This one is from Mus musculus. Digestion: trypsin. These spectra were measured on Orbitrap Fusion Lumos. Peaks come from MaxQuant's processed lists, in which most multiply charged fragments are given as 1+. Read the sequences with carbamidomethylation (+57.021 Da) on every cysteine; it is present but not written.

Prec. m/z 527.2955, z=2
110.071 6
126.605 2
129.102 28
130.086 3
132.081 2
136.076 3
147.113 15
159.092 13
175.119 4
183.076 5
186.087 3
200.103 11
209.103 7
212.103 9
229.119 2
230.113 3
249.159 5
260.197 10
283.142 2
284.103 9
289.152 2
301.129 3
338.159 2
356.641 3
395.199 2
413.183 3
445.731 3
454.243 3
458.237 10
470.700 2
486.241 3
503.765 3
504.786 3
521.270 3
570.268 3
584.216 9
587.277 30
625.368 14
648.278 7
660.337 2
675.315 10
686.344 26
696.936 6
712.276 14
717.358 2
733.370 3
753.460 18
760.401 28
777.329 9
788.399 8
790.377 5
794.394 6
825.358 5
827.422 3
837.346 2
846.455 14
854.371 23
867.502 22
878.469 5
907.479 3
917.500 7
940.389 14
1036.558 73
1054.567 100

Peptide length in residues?
Residue count: 8.

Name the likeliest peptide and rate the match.
WNKVHELK (strong, 95%)

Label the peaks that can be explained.
  110.071 imm. H
  129.102 y1-H2O
  130.086 y1-NH3
  147.113 y1
  159.092 imm. W
  260.197 y2
  284.103 b2-NH3
  301.129 b2
  445.731 b7-NH3 2+
  454.243 b7 2+
  625.368 y5
  753.460 y6
  794.394 b6
  867.502 y7
  907.479 b7

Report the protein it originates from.
Actin-related protein 2/3 complex subunit 1B (Arpc1b, Q9WV32), residues 42 to 49 (shared; other genes: 1).

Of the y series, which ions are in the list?
y1, y2, y5, y6 and y7.